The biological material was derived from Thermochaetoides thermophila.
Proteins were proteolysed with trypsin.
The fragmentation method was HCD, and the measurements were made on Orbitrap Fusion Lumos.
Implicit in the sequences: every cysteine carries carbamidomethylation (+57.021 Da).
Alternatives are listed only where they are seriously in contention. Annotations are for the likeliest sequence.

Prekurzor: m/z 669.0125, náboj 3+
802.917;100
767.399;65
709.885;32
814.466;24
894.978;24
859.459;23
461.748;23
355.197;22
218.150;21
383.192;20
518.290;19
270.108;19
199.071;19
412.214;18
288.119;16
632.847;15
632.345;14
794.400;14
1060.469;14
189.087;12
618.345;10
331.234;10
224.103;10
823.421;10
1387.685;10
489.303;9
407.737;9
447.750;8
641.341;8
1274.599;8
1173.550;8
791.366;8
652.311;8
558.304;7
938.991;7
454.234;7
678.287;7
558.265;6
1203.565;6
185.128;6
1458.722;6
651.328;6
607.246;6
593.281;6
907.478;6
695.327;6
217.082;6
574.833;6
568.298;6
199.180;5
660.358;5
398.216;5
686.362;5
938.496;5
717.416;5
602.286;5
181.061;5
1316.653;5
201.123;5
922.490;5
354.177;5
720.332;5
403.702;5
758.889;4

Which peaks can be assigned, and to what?
218.150 is y2 +AK; 331.234 is y3 +L; 489.303 is y5 +SA; 618.345 is y6 +E; 717.416 is y7 +V; 814.466 is y8 +P; 407.737 is y8++; 709.885 is y13++; 767.399 is y14++ +N(+0.98); 802.917 is y15++ +A; 859.459 is y16++ +L; 894.978 is y17++ +A; 938.496 is y18++ +S; 217.082 is b2 +ES; 288.119 is b3 +A; 1387.685 is b13; 201.123 is y2-NH3; 758.889 is y14-NH3++; 794.400 is y15-NH3++; 199.071 is b2-H2O; 270.108 is b3-H2O; 383.192 is b4-H2O; 454.234 is b5-H2O; 1060.469 is b10-H2O; 1173.550 is b11-H2O; 189.087 is a2; 185.128 is int AL; 938.991 is y18++ isotope

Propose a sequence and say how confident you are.
- ESALAN(+0.98)GYRDLPVESALAK (0.99)